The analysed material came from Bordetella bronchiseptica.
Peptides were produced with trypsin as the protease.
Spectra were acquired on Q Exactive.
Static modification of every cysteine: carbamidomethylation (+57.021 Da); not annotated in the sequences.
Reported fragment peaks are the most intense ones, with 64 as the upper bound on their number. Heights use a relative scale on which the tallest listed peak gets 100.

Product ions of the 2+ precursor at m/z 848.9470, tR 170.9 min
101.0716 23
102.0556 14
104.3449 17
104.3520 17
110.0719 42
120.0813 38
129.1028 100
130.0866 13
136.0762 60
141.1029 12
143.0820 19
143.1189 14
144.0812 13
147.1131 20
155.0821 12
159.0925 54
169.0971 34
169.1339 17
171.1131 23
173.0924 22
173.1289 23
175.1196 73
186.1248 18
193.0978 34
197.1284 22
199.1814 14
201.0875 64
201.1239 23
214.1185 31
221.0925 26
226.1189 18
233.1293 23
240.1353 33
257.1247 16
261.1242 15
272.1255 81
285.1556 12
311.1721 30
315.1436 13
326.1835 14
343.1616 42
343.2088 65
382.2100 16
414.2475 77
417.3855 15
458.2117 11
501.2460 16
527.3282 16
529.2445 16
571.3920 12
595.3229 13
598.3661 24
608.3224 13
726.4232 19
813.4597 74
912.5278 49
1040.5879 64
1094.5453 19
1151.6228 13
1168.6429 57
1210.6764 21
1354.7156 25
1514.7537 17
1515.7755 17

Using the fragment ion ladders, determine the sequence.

The 2+ precursor ion, m/z 848.9470, has neutral mass 1695.879 Da.

With water plus a proton (19.018) as the starting point, the y ladder from the C-terminus reads:
y1 175.1196: +156.1018 = R
y3 343.2088: +168.0892 = a gap (could be A + P, in either order)
y4 414.2475: +71.0387 = A
y5 527.3282: +113.0807 = L/I
y6 598.3661: +71.0379 = A
y7 726.4232: +128.0571 = Q
y8 813.4597: +87.0365 = S
y9 912.5278: +99.0681 = V
y10 1040.5879: +128.0601 = Q
y11 1168.6429: +128.0550 = Q
y12 1354.7156: +186.0727 = W
Delta (MH+ - last y): 342.17 = a gap (could be R + W, in either order)

b series, read from the N-terminus, starting from a proton (1.007):
b2 201.0875: +200.0802 = a gap (could be A + E, in either order)
b3 272.1255: +71.0380 = A
b4 343.1616: +71.0361 = A
b5 529.2445: +186.0829 = W

That gives (200.0802 Da)AAWQQVSQALA(168.0892 Da)R; these steps do not settle the rest. I and L are not distinguished.

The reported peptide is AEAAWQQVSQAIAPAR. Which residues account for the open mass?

Gap 200.0802 -> AE (200.080)
Gap 168.0892 -> PA (168.090)
Its calculated mass is 1695.869 Da, and the precursor gives 1695.879.

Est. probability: 90%
Peaks accounted for:
b3: 272.1255
y4: 414.2475
y8: 813.4597
y1: 175.1196
y3: 343.2088
b2: 201.0875
y10: 1040.5879
y11: 1168.6429
imm. W: 159.0925
y9: 912.5278
b4: 343.1616
int. AP: 169.0971
int. APA: 240.1353
y12: 1354.7156
y6: 598.3661
imm. Q: 101.0716
a2: 173.0924
y7: 726.4232
int. AA: 143.0820
y5: 527.3282
a5: 501.2460
b5: 529.2445
int. QQ: 257.1247
imm. E: 102.0556
y3-NH3: 326.1835
y11-NH3: 1151.6228
int. WQ: 315.1436
int. AP-CO: 141.1029